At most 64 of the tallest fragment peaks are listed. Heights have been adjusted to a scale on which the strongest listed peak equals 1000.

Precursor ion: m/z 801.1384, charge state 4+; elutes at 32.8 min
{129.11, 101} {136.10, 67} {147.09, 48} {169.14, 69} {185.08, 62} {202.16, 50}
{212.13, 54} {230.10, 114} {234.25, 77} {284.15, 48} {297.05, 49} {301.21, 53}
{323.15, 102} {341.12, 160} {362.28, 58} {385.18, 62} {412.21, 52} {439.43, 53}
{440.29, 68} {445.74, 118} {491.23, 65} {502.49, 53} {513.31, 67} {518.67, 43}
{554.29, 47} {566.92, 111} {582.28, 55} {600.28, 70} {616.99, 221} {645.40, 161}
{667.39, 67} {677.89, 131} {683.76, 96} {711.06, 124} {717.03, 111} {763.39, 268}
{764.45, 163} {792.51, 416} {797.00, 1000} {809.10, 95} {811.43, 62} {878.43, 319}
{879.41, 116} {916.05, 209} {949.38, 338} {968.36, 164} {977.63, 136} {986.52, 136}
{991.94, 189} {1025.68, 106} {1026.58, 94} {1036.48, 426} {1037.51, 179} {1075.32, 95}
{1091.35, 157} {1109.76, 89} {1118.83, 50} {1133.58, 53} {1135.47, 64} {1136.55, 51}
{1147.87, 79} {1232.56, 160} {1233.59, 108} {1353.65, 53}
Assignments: y1-H2O (129.11), imm Y (136.10), y1 (147.09), a2 (202.16), b2-H2O (212.13), b2 (230.10), y2 (234.25), b3-NH3 (341.12), y3 (362.28), y4 (491.23), y10++ (518.67), b5-NH3 (554.29), y12++ (616.99), y7 (763.39), y7 isotope (764.45), parent-H2O++++ (797.00), y16++ (809.10), y8 (878.43), y8 isotope (879.41), y26+++ (916.05), y9 (949.38), y10 (1036.48), y10 isotope (1037.51), y21++ (1091.35), b10-NH3 (1133.58), y11 (1135.47), y11 isotope (1136.55), y12 (1232.56), y12 isotope (1233.59), b12-NH3 (1353.65)
Peptide call: QTQVNISHLEGYSKPEGTPVSADGSQEQSK
Certainty: 0.99
Chemical formula: C134H213N39O52 | Monoisotopic mass: 3200.5222 Da | Explained intensity: 59% | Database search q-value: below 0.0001 | Protein: Centrosome-associated protein ALMS1 (Alms1, Q8K4E0) | Protein positions: 2290-2319 | Species: Mus musculus

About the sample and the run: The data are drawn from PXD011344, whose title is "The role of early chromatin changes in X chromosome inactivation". Sample from Mus musculus. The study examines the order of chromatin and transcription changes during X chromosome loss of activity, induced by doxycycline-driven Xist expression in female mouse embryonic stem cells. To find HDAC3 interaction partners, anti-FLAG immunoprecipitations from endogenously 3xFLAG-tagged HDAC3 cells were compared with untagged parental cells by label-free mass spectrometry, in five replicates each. The sample: strain: TX1072 female embryonic stem cell line or derived clone; material: embryonic stem cell nuclear extract; extract: anti-FLAG immunoprecipitation, on-bead digest. Digestion was done with trypsin. MS/MS on Orbitrap Fusion, fragmentation by HCD. Fragment masses are of low resolution, good to about 0.5 m/z.